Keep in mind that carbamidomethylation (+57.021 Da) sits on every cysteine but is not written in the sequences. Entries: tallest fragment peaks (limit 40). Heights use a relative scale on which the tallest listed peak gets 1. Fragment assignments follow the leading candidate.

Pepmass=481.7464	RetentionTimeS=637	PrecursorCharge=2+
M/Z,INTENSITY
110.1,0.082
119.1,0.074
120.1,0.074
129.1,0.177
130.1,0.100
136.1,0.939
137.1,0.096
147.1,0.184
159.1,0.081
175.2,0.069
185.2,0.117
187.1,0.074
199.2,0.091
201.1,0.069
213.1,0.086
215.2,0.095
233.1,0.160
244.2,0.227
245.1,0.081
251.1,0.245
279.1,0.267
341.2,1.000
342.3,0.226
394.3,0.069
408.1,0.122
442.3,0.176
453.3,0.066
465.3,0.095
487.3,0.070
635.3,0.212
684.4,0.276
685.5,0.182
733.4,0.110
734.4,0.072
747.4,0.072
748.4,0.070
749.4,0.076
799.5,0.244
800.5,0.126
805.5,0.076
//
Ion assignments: 147.1 y1, 244.2 y2, 341.2 y3, 442.3 y4, 684.4 y6, 799.5 y7, 279.1 b2, 408.1 b3, 129.1 y1-H2O, 251.1 a2, 800.5 y7 isotope
Match: YDELTPPK
Confidence: firm, 99%
Alternative assignments: n/a
Modified residues: none
Calculated monoisotopic mass: 961.4757 Da
Precursor mass error: +2.7 ppm
Explained intensity: 45%
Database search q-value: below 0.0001
Source protein: Uncharacterized protein (Nmar_1185, A9A5S6)
Observed mass: 961.478 Da

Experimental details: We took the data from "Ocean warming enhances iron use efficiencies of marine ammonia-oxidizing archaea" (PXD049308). The sample derives from Nitrosopumilus maritimus SCM1. The sample was digested using trypsin. The measurements were made on Orbitrap Fusion. Expect fragment mass errors of up to 0.5 m/z.